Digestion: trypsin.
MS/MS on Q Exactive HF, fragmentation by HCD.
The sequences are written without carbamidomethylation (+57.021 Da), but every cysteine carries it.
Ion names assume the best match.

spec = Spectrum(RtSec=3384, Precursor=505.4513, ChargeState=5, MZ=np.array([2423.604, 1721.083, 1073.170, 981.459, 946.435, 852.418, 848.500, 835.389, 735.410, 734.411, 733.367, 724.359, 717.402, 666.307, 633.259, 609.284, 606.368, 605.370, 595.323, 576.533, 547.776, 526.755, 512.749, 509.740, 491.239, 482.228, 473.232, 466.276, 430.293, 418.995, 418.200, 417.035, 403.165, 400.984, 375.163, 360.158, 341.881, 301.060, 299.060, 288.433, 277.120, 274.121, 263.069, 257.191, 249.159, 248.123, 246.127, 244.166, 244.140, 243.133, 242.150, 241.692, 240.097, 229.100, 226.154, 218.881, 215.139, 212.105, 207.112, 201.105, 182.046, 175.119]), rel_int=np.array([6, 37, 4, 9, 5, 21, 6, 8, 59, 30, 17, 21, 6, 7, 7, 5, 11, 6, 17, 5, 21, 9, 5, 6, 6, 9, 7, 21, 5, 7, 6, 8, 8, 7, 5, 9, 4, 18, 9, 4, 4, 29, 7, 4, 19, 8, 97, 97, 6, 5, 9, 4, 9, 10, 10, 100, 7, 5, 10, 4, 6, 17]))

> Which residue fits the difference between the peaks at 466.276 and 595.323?
Taking the difference yields 129.047, in agreement with glutamate (E), residue mass 129.043.

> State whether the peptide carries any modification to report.
None.

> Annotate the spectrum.
y1 +R 175.119; y3 +YK 466.276; y4 +E 595.323; y5 +E 724.359; y6 +Q 852.418; y7 +E 981.459; y7(2+) 491.239; y8(2+) +L 547.776; b2 +LQ 242.150; b8(2+) 526.755; y6-NH3 835.389; y6-NH3(2+) 418.200; y7-H2O(2+) 482.228

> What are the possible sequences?
#1 LQQFFNHHMFVLEQEEYKR	high, 99%

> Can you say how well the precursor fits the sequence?
The deviation from the calculated m/z of 505.4506 is +1.4 ppm.

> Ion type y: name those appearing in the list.
y1, y3, y4, y5, y6, y7 and y8.

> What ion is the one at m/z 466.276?
Identity of m/z 466.276: y3 - the last 3 residues (YKR), charge 1+.

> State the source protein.
RH59876p (Mhc-RB, B8A423), residues 484 to 502; it is shared, with other genes numbering 1.